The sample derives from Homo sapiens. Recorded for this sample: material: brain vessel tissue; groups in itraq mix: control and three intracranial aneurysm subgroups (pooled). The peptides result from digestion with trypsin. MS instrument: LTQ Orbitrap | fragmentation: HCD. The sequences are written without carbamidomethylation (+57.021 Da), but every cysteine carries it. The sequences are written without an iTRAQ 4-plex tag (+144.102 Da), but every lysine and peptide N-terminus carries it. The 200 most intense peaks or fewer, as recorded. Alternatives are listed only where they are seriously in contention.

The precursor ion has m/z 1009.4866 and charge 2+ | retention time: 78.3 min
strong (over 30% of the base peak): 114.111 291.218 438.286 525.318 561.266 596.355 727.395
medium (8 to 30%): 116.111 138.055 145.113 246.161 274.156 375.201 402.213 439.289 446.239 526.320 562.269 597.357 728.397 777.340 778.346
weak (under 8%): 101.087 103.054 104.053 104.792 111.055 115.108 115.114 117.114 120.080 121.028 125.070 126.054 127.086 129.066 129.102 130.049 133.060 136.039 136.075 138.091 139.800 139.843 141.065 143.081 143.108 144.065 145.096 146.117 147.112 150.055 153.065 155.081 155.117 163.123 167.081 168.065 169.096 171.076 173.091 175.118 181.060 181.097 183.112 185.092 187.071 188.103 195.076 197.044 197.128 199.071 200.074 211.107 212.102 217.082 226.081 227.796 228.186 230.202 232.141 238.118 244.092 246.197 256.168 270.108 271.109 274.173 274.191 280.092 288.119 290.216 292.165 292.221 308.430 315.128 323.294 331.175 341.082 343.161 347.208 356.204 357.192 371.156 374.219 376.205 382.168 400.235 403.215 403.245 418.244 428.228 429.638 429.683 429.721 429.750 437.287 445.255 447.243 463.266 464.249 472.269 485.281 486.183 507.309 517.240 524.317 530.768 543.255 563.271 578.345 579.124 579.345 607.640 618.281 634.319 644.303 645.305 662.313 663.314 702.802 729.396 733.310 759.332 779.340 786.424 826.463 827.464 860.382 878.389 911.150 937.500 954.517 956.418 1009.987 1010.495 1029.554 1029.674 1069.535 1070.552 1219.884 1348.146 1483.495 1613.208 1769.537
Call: ETADTDTADQVMASFK [very high, 99%]
Mods: only the fixed ones; Precursor mass error: +1.6 ppm; Bonds covered: 14 of 15; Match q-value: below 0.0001; Source protein: Alpha-actinin-1 (ACTN1, P12814); Residues: 819-834; Observed mass: 2016.959 Da; Residues the ladder does not order: A8-D9
Annotated peaks: 104.053 imm M, 114.111 tag reporter, 115.108 tag reporter, 115.114 tag reporter, 116.111 tag reporter, 117.114 tag reporter, 120.080 imm F, 145.096 TA-CO internal, 155.081 TA-H2O internal, 173.091 TA internal, 187.071 AD internal, 199.071 DT-H2O internal, 217.082 DT internal, 244.092 DQ internal, 246.161 a1, 270.108 TAD-H2O internal, 271.109 TAD-H2O internal 13C, 274.156 b1, 274.191 y1-NH3, 288.119 TAD internal, 291.218 y1, 292.221 y1 13C, 315.128 ADQ internal, 343.161 DQV internal, 347.208 a2, 357.192 b2-H2O, 375.201 b2, 376.205 b2 13C, 418.244 a3, 428.228 b3-H2O, 438.286 y2, 439.289 y2 13C, 446.239 b3, 447.243 b3 13C, 507.309 y3-H2O, 525.318 y3, 526.320 y3 13C, 543.255 b4-H2O, 561.266 b4, 562.269 b4 13C, 563.271 b4 13C2, 578.345 y4-H2O, 579.345 y4-H2O 13C, 596.355 y4, 597.357 y4 13C, 634.319 a5, 644.303 b5-H2O, 645.305 b5-H2O 13C, 662.313 b5, 663.314 b5 13C, 727.395 y5, 728.397 y5 13C, 729.396 y5 13C2, 759.332 b6-H2O, 777.340 b6, 778.346 b6 13C, 826.463 y6, 827.464 y6 13C, 860.382 b7-H2O, 878.389 b7, 937.500 y7-NH3, 954.517 y7